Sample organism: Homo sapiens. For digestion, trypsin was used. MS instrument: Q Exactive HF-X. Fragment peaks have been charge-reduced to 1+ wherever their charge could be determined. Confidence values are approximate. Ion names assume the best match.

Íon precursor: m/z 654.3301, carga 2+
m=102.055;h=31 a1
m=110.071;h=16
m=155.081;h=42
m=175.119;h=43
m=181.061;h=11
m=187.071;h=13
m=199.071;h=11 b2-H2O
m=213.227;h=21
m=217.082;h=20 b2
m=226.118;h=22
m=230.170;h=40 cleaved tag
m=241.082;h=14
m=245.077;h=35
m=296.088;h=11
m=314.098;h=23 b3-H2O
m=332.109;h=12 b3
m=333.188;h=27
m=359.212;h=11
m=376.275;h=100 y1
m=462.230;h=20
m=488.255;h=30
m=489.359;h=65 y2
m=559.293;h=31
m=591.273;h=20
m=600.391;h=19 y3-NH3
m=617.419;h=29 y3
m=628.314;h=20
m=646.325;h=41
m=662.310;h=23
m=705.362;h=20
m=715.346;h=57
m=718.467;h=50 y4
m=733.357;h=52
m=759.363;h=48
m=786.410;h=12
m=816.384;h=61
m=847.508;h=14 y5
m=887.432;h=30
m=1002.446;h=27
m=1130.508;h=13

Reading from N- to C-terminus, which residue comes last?
It is lysine (K).

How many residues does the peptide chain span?
The peptide is 9 residues long.

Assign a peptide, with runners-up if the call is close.
ESDEETQIK[TMT6plex]
Estimated confidence: 99%

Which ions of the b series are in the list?
b2 and b3.

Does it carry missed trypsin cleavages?
No missed sites.

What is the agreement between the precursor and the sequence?
Calculation gives m/z 654.3300, hence an error of +0.1 ppm.